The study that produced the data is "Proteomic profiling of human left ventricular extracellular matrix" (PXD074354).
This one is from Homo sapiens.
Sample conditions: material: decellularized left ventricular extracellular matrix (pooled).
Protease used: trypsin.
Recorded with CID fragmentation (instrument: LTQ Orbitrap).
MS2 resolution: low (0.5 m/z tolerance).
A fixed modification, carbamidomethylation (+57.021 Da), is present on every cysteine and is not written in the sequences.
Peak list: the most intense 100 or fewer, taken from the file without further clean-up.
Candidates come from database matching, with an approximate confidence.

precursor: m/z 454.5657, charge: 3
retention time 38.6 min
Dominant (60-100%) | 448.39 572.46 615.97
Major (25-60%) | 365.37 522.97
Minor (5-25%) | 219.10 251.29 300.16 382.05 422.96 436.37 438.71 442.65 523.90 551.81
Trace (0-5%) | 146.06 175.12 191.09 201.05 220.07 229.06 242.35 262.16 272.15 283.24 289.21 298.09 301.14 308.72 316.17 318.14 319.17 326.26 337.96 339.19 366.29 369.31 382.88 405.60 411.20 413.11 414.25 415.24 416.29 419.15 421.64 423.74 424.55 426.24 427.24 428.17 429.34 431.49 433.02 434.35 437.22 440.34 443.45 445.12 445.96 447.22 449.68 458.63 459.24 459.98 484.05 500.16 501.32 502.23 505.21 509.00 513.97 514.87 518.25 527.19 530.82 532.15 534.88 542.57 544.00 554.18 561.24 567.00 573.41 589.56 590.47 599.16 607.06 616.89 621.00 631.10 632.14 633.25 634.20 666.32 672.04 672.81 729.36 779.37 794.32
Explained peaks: 191.09 [a2] | 219.10 [b2] | 365.37 [y6^2] | 382.05 [y10^3] | 427.24 [y3-NH3] | 428.17 [y3-NH3 isotope] | 447.22 [b4] | 448.39 [p-H2O^3] | 522.97 [y9^2] | 572.46 [y10^2] | 615.97 [y11^2] | 633.25 [b6] | 634.20 [b6 isotope]
Sequence: MSVEADIN[Deamidated]GLRR
P(correct): 90%
PTMs: deamidation on N8
Monoisotopic mass: 1360.6769 Da
Mass error: -1.2 ppm
Neutral mass: 1360.675 Da